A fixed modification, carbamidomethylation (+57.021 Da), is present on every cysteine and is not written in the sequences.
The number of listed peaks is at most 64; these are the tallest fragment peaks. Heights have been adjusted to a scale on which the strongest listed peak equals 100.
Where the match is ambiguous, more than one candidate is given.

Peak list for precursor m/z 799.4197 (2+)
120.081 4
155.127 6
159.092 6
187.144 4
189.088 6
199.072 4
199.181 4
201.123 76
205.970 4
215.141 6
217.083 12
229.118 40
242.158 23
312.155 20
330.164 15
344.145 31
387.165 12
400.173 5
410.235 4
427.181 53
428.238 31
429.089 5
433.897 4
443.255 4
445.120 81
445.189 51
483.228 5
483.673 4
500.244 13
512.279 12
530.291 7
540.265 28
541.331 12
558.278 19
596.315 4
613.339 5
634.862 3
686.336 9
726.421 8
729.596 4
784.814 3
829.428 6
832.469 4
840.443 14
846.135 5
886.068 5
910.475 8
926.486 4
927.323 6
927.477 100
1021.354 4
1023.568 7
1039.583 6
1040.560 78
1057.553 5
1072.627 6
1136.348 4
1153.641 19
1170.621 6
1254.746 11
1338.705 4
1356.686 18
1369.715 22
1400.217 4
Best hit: DIDTLISNNALWSK[+8.0142]
Chance of being right: 99%
Next best: none
PTMs: a heavy SILAC label on K14
Chemical formula: C64[13C]6H112N16[15N]2O24
Calculated monoisotopic mass: 1596.8239 Da
Matched intensity: 72%
Backbone bonds with an ion: 10 of 13
Source protein: Carbonic anhydrase 2 (can, P61517)
Observed mass: 1596.825 Da
Marked peaks:
120.081 4 ?
155.127 6 y1+
159.092 6 imm W
187.144 4 ?
189.088 6 int(DT-CO)
199.072 4 int(DT-H2O)
199.181 4 ?
201.123 76 a2+
205.970 4 ?
215.141 6 ?
217.083 12 int(DT)
229.118 40 b2+
242.158 23 y2+
312.155 20 int(IDT-H2O)
330.164 15 int(IDT)
344.145 31 b3+
387.165 12 int(SNNA)
400.173 5 ?
410.235 4 y3-H2O+
427.181 53 b4-H2O+
428.238 31 y3+
429.089 5 ?
433.897 4 ?
443.255 4 ?
445.120 81 ?
445.189 51 b4+
483.228 5 ?
483.673 4 ?
500.244 13 ?
512.279 12 y9-NH3++
530.291 7 ?
540.265 28 b5-H2O+
541.331 12 y4+
558.278 19 b5+
596.315 4 ?
613.339 5 ?
634.862 3 ?
686.336 9 ?
726.421 8 ?
729.596 4 ?
784.814 3 ?
829.428 6 ?
832.469 4 ?
840.443 14 y7+
846.135 5 ?
886.068 5 ?
910.475 8 ?
926.486 4 ?
927.323 6 ?
927.477 100 y8+
1021.354 4 ?
1023.568 7 ?
1039.583 6 ?
1040.560 78 y9+
1057.553 5 ?
1072.627 6 ?
1136.348 4 ?
1153.641 19 y10+
1170.621 6 ?
1254.746 11 ?
1338.705 4 ?
1356.686 18 b12+
1369.715 22 y12+
1400.217 4 ?

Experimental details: The analysed material came from Escherichia coli. The sample was digested using trypsin. Acquisition details: instrument LTQ Orbitrap Elite, fragmentation HCD.